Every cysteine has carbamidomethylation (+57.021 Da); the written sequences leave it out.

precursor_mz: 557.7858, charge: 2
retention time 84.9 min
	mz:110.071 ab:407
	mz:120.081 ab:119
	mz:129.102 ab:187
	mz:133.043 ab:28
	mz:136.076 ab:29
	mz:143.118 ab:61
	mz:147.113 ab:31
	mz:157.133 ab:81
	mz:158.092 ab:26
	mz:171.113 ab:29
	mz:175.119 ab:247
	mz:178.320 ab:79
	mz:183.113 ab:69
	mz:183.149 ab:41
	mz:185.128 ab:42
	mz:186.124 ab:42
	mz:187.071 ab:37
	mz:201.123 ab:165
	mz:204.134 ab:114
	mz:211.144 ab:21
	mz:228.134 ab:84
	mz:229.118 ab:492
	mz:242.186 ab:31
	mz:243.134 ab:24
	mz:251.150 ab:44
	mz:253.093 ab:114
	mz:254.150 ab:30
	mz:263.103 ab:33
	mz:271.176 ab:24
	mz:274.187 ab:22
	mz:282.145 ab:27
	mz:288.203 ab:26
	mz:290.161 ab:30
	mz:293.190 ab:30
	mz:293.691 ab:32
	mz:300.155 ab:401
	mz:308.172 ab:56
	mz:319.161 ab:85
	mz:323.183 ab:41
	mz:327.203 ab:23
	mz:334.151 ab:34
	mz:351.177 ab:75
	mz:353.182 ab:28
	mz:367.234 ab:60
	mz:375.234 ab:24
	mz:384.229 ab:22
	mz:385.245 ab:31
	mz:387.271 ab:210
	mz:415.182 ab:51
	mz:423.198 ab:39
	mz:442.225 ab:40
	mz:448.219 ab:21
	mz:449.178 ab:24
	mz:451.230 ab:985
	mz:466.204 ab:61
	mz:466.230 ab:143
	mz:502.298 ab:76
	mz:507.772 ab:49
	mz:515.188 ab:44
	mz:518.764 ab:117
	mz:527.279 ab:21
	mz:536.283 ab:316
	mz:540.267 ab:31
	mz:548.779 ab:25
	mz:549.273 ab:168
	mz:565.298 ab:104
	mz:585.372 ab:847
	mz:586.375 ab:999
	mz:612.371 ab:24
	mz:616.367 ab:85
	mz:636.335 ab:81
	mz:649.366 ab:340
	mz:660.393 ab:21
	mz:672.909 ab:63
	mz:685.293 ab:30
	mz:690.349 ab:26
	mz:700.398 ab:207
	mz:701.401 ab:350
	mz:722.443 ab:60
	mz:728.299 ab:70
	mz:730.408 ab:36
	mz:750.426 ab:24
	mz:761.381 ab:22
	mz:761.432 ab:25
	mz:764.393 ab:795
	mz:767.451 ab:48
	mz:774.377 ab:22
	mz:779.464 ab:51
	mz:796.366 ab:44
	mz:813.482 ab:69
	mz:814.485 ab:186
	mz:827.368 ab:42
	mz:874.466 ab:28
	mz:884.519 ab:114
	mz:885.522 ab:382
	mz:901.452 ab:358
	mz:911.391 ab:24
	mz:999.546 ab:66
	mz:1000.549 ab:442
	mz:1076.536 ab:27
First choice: [Carbamyl]-GIHDFDVLR (70%); else other (30%)
Measured neutral mass: 1113.557 Da
Fragment assignments: 110.071 is H immonium, 120.081 is F immonium, 158.092 is y1-NH3, 175.119 is y1, 186.124 is a2, 271.176 is y2-NH3, 288.203 is y2, 323.183 is a3, 351.177 is b3, 387.271 is y3, 442.225 is y7-H2O++, 451.230 is y7++, 466.204 is b4, 502.298 is y4, 507.772 is y8++, 515.188 is int(HDFD), 548.779 is p-H2O++, 549.273 is p-NH3++, 649.366 is y5, 728.299 is b6, 764.393 is y6, 827.368 is b7, 901.452 is y7

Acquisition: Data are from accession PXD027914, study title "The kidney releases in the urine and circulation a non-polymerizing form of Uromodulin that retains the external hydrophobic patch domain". The sample: organism: Homo sapiens; method: Orbitrap Fusion Lumos, trypsin digest, EThcD. Peptides were generated by digestion with trypsin. Fragmentation was done with HCD.